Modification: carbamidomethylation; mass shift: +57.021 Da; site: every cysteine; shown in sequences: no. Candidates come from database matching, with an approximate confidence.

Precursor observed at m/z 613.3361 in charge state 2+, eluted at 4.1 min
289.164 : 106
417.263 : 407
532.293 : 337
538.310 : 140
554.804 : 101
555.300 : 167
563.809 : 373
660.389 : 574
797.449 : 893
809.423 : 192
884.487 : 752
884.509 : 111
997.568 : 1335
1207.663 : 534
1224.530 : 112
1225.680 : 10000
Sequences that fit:
- VELSHKDKGGR (99%)
PTMs: none; Elemental formula: C51H88N18O17; Precursor error: +0.1 ppm; Intensity explained: 94%; Order taken from the database: G9-R11
Matched peaks:
289.164 : 106 <y3>
417.263 : 407 <y4>
532.293 : 337 <y5>
538.310 : 140 <?>
554.804 : 101 <y10-H2O²⁺>
555.300 : 167 <y10-NH3²⁺>
563.809 : 373 <y10²⁺>
660.389 : 574 <y6>
797.449 : 893 <y7>
809.423 : 192 <b7>
884.487 : 752 <y8>
884.509 : 111 <?>
997.568 : 1335 <y9>
1207.663 : 534 <?>
1224.530 : 112 <?>
1225.680 : 10000 <prec>

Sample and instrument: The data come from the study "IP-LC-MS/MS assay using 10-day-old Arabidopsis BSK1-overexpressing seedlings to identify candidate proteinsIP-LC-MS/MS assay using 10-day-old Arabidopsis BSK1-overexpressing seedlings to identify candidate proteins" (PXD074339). In terms of species, the sample is from Arabidopsis thaliana. Sample conditions: material: seedlings; time: 10 days; extract: anti-GFP immunoprecipitation. The proteins were cleaved with trypsin. The measurements used timsTOF Pro as the mass spectrometer and CID for fragmentation.